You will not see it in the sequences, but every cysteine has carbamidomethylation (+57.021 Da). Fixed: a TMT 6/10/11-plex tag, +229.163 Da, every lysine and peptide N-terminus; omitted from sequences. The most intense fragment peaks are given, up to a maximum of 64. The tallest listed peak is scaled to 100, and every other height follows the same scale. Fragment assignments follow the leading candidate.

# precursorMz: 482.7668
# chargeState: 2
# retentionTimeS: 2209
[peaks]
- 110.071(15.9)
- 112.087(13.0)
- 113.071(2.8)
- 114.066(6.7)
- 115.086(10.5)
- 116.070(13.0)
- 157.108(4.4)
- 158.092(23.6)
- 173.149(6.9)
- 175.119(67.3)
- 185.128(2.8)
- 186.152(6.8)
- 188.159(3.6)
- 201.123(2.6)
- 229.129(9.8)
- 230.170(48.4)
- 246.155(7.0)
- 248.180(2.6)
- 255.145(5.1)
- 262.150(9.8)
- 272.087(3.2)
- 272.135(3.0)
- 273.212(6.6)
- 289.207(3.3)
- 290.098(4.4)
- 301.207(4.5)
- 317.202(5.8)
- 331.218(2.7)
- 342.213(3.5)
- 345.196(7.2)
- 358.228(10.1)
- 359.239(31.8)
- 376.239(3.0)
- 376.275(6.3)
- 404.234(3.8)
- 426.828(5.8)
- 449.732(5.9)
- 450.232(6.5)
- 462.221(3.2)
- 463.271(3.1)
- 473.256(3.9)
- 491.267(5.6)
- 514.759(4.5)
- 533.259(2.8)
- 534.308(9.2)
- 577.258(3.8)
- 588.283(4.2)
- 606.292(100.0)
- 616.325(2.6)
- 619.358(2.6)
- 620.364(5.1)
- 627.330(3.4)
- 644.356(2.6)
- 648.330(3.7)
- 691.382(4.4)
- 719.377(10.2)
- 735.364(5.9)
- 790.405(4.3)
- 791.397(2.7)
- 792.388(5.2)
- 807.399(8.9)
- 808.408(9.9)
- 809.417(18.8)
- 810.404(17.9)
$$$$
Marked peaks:
- y1, 175.119
- y2, 246.155
- y3, 359.239
- y6, 648.330
- b1, 317.202
- b2, 404.234
- b3, 491.267
- b4, 606.292
- b5, 719.377
- b6, 790.405
- y1-H2O, 157.108
- y1-NH3, 158.092
- y2-NH3, 229.129
- y3-NH3, 342.213
- b3-H2O, 473.256
- b4-H2O, 588.283
- a1, 289.207
- a2, 376.239
- a3, 463.271
- a5, 691.382
- internal-IA, 185.128
- internal-SSD-H2O, 272.087
- internal-SSD, 290.098
- Imm-R-NH3, 112.087
- cleaved tag, 230.170
First choice: SSSDIAR - 0.50; alternatively SSSDLAR - 0.50
The I/L forms fit the peaks equally well.

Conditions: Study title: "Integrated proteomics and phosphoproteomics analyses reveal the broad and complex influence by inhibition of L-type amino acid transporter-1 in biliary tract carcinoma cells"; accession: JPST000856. The sample under study is from Homo sapiens. Sample conditions: strain: KKU-055; material: biliary tract cancer cells; extract: whole proteome. Cleaved with trypsin. Source instrument: Q Exactive.